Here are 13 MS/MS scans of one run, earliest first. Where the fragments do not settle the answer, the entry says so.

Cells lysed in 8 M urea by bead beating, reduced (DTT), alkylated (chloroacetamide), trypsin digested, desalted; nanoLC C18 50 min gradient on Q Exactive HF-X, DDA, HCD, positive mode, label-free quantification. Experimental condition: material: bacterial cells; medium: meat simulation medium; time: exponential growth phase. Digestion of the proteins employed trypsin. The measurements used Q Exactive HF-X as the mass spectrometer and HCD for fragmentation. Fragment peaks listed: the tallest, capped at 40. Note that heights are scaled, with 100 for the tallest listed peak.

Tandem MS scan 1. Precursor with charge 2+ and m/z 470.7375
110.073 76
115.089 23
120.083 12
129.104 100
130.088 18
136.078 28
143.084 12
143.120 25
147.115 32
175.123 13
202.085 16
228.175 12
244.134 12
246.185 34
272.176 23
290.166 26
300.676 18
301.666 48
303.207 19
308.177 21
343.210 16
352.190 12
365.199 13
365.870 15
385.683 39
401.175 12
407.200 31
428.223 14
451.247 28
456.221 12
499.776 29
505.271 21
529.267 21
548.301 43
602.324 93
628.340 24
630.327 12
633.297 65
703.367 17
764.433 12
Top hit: GIHPEYN(-17.03)K (75%)
Peak identities: 110.073 = Imm-H | 129.104 = y1-H2O | 130.088 = y1-NH3 | 136.078 = Imm-Y | 143.120 = a2 | 147.115 = y1 | 244.134 = y2 | 290.166 = b3-H2O | 308.177 = b3 | 385.683 = y6^2 | 407.200 = y3 | 633.297 = y5

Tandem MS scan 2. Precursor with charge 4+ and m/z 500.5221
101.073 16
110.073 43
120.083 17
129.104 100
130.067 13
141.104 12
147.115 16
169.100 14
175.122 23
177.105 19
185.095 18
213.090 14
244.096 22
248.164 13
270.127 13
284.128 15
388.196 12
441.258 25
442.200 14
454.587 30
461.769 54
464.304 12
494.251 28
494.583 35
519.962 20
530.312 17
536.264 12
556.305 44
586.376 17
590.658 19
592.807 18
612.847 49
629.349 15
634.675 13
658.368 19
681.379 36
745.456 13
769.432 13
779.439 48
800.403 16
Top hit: PDQTPVHITEERPLPNR (99%)
Peak identities: 101.073 = Imm-Q | 110.073 = Imm-H | 175.122 = y1 | 185.095 = a2 | 213.090 = b2 | 244.096 = internal-DQ | 388.196 = b7^2 | 441.258 = y7^2 | 442.200 = b4 | 454.587 = y11^3 | 464.304 = internal-RPLP | 519.962 = y13^3 | 556.305 = y9^2 | 612.847 = y10^2 | 634.675 = y16^3 | 681.379 = y11^2 | 779.439 = y13^2

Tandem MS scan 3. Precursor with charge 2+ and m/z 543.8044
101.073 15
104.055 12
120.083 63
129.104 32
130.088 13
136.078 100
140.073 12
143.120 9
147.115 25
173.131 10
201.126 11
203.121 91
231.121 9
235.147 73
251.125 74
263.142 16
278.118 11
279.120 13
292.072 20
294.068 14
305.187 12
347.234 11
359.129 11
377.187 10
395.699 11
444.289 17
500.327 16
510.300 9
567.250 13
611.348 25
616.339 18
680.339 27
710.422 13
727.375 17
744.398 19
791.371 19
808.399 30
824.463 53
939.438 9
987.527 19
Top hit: TKM(+15.99)VTYTVK (90%)
Peak identities: 104.055 = Imm-M | 129.104 = y1-H2O | 130.088 = y1-NH3 | 136.078 = Imm-Y | 147.115 = y1 | 347.234 = y3 | 377.187 = b3 | 510.300 = y4 | 611.348 = y5 | 710.422 = y6

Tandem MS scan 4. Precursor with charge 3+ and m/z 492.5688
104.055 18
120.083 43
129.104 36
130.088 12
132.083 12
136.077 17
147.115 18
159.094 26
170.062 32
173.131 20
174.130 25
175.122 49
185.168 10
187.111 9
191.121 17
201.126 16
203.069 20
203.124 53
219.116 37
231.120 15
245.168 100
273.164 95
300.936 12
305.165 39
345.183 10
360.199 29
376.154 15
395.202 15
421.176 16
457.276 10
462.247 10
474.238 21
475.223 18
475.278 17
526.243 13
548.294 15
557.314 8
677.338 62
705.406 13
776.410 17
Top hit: WDKYGADLMTM(+15.99)K at M+1 (35%); or WDKYGADLM(+15.99)TMK at M+1 (5%)
Localization is not certain.
Peak identities (best match): 104.055 = Imm-M | 130.088 = y1-NH3 | 136.077 = Imm-Y | 147.115 = y1 | 159.094 = Imm-W | 395.202 = y3 | 475.223 = b8^2 | 526.243 = y4

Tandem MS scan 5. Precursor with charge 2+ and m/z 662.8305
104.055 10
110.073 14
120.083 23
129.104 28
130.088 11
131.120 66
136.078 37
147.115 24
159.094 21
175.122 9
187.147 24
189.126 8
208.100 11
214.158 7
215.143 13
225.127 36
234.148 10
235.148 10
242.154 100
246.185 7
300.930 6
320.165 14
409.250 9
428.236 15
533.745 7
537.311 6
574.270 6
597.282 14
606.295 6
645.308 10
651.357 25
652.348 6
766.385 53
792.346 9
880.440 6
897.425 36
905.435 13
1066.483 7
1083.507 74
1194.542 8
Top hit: LQWMN(+0.98)NQYVK (85%); or LQWMNN(+0.98)QYVK (15%)
Localization is not certain.
Peak identities (best match): 104.055 = Imm-M | 129.104 = y1-H2O | 130.088 = y1-NH3 | 136.078 = Imm-Y | 147.115 = y1 | 159.094 = Imm-W | 214.158 = a2 | 225.127 = b2-NH3 | 242.154 = b2 | 246.185 = y2 | 409.250 = y3 | 428.236 = b3 | 533.745 = y8-NH3^2 | 537.311 = y4 | 651.357 = y5 | 766.385 = y6 | 897.425 = y7 | 1066.483 = y8-NH3 | 1083.507 = y8 | 1194.542 = y9-NH3

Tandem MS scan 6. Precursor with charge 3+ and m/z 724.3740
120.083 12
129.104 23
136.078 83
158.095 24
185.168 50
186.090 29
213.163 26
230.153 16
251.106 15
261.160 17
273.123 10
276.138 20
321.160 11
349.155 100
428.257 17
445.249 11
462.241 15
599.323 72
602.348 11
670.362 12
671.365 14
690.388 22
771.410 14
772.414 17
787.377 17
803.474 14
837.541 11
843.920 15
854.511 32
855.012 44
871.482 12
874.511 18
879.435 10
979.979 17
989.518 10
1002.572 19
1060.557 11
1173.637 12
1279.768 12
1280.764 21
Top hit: VLNSAIANAEH(+57.02)NYDLDINK (30%)
Peak identities: 129.104 = y1-H2O | 136.078 = Imm-Y | 185.168 = a2 | 213.163 = b2 | 261.160 = y2 | 273.123 = internal-NSA | 787.377 = y13^2 | 843.920 = y14^2 | 879.435 = y15^2 | 979.979 = y17^2

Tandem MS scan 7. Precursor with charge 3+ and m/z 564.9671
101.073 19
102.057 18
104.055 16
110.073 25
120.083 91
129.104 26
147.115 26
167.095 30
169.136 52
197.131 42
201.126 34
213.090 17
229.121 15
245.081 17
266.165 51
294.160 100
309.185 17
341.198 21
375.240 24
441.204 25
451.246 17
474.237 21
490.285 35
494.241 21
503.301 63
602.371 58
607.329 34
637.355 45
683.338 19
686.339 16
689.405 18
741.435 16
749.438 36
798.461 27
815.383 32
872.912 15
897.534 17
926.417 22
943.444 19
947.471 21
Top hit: H(+57.02)VPVFIQEDMVGHK (45%); or (+57.02)-HVPVFIQEDMVGHK (25%)
Localization is not certain.
Peak identities (best match): 101.073 = Imm-Q | 102.057 = Imm-E | 104.055 = Imm-M | 110.073 = Imm-H | 120.083 = Imm-F | 129.104 = y1-H2O | 147.115 = y1 | 167.095 = a1 | 169.136 = internal-VP-CO | 197.131 = internal-VP | 245.081 = internal-ED | 266.165 = a2 | 294.160 = b2 | 341.198 = y3 | 490.285 = b4 | 637.355 = b5 | 686.339 = y6 | 815.383 = y7 | 926.417 = y8-NH3 | 943.444 = y8

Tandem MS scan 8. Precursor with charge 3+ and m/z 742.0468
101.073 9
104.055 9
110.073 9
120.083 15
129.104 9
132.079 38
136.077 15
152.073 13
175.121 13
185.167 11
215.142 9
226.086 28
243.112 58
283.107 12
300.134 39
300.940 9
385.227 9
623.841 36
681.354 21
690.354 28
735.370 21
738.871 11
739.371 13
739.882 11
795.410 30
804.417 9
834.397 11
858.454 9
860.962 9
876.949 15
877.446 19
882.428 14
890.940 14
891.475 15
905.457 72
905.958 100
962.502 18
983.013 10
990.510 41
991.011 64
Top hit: NQGIGYLDDGTMIVVEEGRR at M+2 (90%)
Peak identities: 101.073 = Imm-Q | 104.055 = Imm-M | 136.077 = Imm-Y | 175.121 = y1 | 226.086 = b2-NH3 | 243.112 = b2 | 283.107 = b3-NH3 | 300.134 = b3 | 623.841 = y11^2 | 681.354 = y12^2 | 735.370 = precursor-H2O^3 | 738.871 = y13^2 | 739.371 = y13^2 isotope | 795.410 = y14^2 | 876.949 = y15^2 | 877.446 = y15^2 isotope | 905.457 = y16^2 | 905.958 = y16^2 isotope | 990.510 = y18^2 | 991.011 = y18^2 isotope

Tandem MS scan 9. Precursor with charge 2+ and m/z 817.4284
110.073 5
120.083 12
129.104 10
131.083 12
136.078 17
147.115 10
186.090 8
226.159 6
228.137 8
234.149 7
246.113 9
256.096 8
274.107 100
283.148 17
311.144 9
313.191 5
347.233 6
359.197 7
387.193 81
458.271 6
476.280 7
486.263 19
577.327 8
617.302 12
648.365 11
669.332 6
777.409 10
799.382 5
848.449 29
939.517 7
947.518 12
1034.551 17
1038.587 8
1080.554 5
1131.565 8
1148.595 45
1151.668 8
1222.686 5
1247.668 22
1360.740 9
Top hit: (+57.02)-TDLVNSVAEATELSK (70%); or TD(+57.02)LVNSVAEATELSK (5%)
Localization is not certain.
Peak identities (best match): 129.104 = y1-H2O | 131.083 = a1 | 147.115 = y1 | 234.149 = y2 | 246.113 = a2 | 256.096 = b2-H2O | 274.107 = b2 | 347.233 = y3 | 359.197 = a3 | 387.193 = b3 | 458.271 = y4-H2O | 476.280 = y4 | 486.263 = b4 | 577.327 = y5 | 648.365 = y6 | 669.332 = b6-H2O | 777.409 = y7 | 848.449 = y8 | 947.518 = y9 | 1034.551 = y10 | 1131.565 = y11-NH3 | 1148.595 = y11 | 1247.668 = y12 | 1360.740 = y13

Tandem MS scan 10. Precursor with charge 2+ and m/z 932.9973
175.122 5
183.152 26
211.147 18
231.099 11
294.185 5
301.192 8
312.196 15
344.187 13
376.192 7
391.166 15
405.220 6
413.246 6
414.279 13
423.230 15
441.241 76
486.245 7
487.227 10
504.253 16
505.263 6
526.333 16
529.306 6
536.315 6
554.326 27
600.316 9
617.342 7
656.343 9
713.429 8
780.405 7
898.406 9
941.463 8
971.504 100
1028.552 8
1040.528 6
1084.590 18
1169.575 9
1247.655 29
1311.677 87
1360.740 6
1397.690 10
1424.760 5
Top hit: PITEIPADWEALDIGPK (99%)
Peak identities: 183.152 = a2 | 211.147 = b2 | 231.099 = internal-TE | 294.185 = b3-H2O | 301.192 = y3 | 312.196 = b3 | 344.187 = internal-ITE | 413.246 = a4 | 414.279 = y4 | 423.230 = b4-H2O | 441.241 = b4 | 526.333 = a5 | 529.306 = y5 | 536.315 = b5-H2O | 554.326 = b5 | 656.343 = y12^2 | 713.429 = y7 | 1028.552 = y9 | 1311.677 = y12 | 1424.760 = y13

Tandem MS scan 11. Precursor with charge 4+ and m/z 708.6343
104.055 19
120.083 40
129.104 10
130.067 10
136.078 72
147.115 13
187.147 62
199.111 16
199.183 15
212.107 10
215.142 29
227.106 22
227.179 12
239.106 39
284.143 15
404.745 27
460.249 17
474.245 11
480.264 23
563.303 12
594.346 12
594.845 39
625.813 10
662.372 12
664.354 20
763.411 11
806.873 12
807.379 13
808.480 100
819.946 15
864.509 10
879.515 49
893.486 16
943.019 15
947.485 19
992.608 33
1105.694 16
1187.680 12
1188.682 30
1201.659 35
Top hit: LTHQPSPWMGDFSQLLLAPTAGHVVK at M+1 (85%)
Peak identities: 104.055 = Imm-M | 120.083 = Imm-F | 129.104 = y1-H2O | 147.115 = y1 | 187.147 = a2 | 199.111 = internal-PT | 199.183 = internal-LL-CO | 215.142 = b2 | 227.179 = internal-LL | 284.143 = internal-PW | 404.745 = y8^2 | 474.245 = b8^2 | 480.264 = b4 | 563.303 = internal-PTAGHV | 664.354 = b6 | 806.873 = b14^2 | 807.379 = b14^2 isotope | 808.480 = y8 | 879.515 = y9 | 947.485 = b8 | 992.608 = y10 | 1105.694 = y11

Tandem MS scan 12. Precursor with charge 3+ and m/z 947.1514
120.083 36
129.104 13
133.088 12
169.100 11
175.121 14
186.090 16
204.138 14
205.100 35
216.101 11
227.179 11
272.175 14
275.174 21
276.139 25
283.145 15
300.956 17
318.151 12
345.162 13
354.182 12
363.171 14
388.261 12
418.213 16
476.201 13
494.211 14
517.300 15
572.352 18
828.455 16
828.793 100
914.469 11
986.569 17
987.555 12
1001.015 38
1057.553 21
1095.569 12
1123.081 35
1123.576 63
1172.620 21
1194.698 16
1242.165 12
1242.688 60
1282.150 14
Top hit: FGASMVMIGSLFAGHEESPGTTIEIAGK at M+2 (90%)
Peak identities: 120.083 = Imm-F | 129.104 = y1-H2O | 204.138 = y2 | 205.100 = b2 | 216.101 = internal-GAS | 275.174 = y3 | 276.139 = b3 | 318.151 = internal-SMV | 345.162 = b4-H2O | 363.171 = b4 | 388.261 = y4 | 476.201 = b5-H2O | 494.211 = b5 | 517.300 = y5 | 986.569 = y10 | 1001.015 = y20^2 | 1057.553 = y21^2 | 1123.081 = y22^2 | 1123.576 = y22^2 isotope | 1172.620 = y23^2 | 1282.150 = b25^2

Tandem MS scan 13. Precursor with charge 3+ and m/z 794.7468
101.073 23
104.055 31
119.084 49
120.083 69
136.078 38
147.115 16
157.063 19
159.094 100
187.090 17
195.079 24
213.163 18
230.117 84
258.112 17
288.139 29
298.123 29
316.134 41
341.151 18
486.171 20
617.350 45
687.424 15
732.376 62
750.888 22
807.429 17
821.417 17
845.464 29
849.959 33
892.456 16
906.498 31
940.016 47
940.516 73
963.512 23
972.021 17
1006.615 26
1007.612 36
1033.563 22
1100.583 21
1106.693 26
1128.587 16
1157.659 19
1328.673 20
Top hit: unassigned